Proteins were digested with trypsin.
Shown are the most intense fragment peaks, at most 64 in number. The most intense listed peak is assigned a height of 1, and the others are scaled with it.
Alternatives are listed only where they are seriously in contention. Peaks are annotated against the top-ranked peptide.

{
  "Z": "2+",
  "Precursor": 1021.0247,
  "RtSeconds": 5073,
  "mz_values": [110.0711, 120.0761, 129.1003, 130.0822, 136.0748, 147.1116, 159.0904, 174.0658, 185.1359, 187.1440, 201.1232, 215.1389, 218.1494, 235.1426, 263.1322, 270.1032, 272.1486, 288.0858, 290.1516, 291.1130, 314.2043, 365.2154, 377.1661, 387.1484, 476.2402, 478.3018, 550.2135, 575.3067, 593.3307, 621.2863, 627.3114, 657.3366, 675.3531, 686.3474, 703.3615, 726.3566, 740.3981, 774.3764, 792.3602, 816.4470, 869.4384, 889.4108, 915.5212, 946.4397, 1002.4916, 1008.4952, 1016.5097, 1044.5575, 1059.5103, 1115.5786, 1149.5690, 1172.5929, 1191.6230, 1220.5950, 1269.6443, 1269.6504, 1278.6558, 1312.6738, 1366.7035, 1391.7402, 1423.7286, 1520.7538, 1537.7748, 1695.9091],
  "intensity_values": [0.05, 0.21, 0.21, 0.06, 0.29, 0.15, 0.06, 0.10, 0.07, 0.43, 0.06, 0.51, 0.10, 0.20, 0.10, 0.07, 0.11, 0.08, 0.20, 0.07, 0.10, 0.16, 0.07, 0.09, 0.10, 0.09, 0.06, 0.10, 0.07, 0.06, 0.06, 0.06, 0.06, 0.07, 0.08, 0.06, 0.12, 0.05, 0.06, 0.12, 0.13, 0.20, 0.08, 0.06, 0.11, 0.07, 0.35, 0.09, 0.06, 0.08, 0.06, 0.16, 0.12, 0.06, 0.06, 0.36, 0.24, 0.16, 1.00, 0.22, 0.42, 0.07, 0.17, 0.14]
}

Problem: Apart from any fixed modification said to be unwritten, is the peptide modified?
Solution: Yes, oxidation to kynurenine on W4.

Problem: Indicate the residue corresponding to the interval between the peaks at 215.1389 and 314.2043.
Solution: The match is valine (V): gap 99.0654, residue mass 99.0684.

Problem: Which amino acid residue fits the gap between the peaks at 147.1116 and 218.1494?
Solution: The residue matching the gap of 71.0378 is alanine (A), residue mass 71.0371.

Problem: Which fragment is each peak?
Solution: y1 = 147.11, y2 = 218.15, y3 = 365.22, y4 = 478.30, y5 = 593.33, y6 = 740.40, y8 = 1016.51, y9 = 1115.58, y11 = 1269.65, y12 = 1366.70, y13 = 1423.73, y14 = 1537.77, b2 = 215.14, b3 = 314.20, b6 = 675.35, b8 = 869.44, b11 = 1172.59, y2-NH3 = 201.12, y13-H2O++ = 703.36, y14-NH3 = 1520.75, b6-H2O = 657.34, a2 = 187.14, int. VW(+3.99) = 290.15, int. PPGVFE = 627.31, Imm-W = 159.09

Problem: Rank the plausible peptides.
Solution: TIVW(+3.99)NGPPGVFEFDIFAK (90%)